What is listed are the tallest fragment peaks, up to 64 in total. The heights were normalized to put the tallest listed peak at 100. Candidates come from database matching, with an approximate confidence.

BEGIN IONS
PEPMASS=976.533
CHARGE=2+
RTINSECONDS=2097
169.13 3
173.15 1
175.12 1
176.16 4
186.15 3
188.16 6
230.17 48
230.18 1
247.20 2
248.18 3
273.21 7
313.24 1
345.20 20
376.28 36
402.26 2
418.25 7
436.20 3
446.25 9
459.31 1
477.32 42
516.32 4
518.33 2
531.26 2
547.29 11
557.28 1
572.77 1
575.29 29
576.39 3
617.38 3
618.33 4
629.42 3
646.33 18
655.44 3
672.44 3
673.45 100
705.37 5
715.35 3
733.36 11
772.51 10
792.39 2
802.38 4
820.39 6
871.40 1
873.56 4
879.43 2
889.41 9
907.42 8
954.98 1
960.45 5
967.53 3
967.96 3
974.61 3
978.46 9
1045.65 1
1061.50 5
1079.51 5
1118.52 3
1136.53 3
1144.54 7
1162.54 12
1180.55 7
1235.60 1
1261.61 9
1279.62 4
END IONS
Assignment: [TMT6plex]-DTEASSSATTVPVTK[TMT6plex]
Est. probability: 99%
Mods: a TMT 6/10/11-plex tag on the N-terminus and a TMT 6/10/11-plex tag on K15; Elemental formula: C77[13C]8H144N18[15N]2O31; Monoisotopic mass: 1951.0515 Da; Share of listed intensity explained: 86%; Bond coverage: 14 of 14; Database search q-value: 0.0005; Protein match: Cardiomyopathy-associated protein 5 (Cmya5, Q70KF4); Protein positions: 1519-1533; Species: Mus musculus; Order taken from the database: none
Assignments: 376.28 y1 +K[TMT6plex], 477.32 y2 +T, 576.39 y3 +V, 673.45 y4 +P, 772.51 y5 +V, 873.56 y6 +T, 974.61 y7 +T, 1045.65 y8 +A, 345.20 b1 +[TMT6plex]-D, 446.25 b2 +T, 575.29 b3 +E, 646.33 b4 +A, 733.36 b5 +S, 820.39 b6 +S, 907.42 b7 +S, 978.46 b8 +A, 1079.51 b9 +T, 1180.55 b10 +T, 1279.62 b11 +V, 459.31 y2-H2O, 655.44 y4-H2O, 557.28 b3-H2O, 715.35 b5-H2O, 802.38 b6-H2O, 889.41 b7-H2O, 960.45 b8-H2O, 1061.50 b9-H2O, 1162.54 b10-H2O, 1261.61 b11-H2O, 418.25 a2, 547.29 a3, 618.33 a4, 705.37 a5, 792.39 a6, 879.43 a7, 967.53 precursor-H2O 2+, 230.17 whole tag

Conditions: The material is from Mus musculus. Conditions of this sample: strain: C57BL/6 background; material: tibialis anterior muscle; health: mixed: healthy and Duchenne muscular dystrophy models; time: 16 weeks of age; multiplexed genotypes: wild type, mdx, mdx52 (3 mice each); fraction: IEF fraction 34. Digestion: trypsin. Acquisition details: instrument Q Exactive, fragmentation HCD.